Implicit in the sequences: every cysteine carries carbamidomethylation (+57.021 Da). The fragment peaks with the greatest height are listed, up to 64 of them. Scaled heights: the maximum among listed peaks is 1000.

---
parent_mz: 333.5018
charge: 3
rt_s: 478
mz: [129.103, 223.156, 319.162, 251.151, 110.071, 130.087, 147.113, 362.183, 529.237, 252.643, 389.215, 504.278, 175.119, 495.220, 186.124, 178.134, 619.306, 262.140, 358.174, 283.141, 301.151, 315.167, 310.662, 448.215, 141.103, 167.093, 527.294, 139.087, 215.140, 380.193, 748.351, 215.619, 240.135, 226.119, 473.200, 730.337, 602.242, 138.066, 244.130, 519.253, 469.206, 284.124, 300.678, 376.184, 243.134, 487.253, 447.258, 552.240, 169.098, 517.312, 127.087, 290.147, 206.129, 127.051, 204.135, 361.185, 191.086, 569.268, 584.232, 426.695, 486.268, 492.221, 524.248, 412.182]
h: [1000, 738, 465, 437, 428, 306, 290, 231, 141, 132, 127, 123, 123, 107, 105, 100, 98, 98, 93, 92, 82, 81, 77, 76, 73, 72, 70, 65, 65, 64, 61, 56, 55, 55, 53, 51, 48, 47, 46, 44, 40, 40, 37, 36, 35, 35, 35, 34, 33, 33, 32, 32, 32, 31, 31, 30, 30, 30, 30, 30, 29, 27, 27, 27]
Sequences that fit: {"HIEN[Deamidated]GKGDK": "very strong"}
Share of listed intensity explained: 73%
Protein match: Acyl-CoA synthetase short-chain family member 3, mitochondrial (ACSS3, Q9H6R3)
Position in protein: 120-128
Measured neutral mass: 997.484 Da
Peaks accounted for:
* 110.071 = imm H
* 129.103 = y(1)-H2O
* 130.087 = y(1)-NH3
* 147.113 = y(1)
* 186.124 = int(GK)
* 215.140 = int(IE-CO)
* 215.619 = y(4)-NH3^2
* 223.156 = a(2)
* 243.134 = int(IE)
* 244.130 = y(2)-H2O
* 251.151 = b(2)
* 252.643 = y(5)^2
* 262.140 = y(2)
* 301.151 = y(3)-H2O
* 319.162 = y(3)
* 358.174 = int(N[Deamidated]GKG)
* 362.183 = b(3)-H2O
* 380.193 = b(3)
* 426.695 = b(8)^2
* 447.258 = y(4)
* 486.268 = y(5)-H2O
* 487.253 = y(5)-NH3
* 495.220 = b(4)
* 504.278 = y(5)
* 524.248 = a(5)
* 552.240 = b(5)
* 619.306 = y(6)
* 730.337 = y(7)-H2O
* 748.351 = y(7)

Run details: The sample material stems from Homo sapiens. Conditions of this sample: clinical group: histologically normal; time: adult; material: liver; extract: SDS-PAGE gel protein fractionation; method: gel fractionation, LTQ Orbitrap Elite; fraction: 08. The proteins underwent trypsin digestion. Fragmentation | HCD.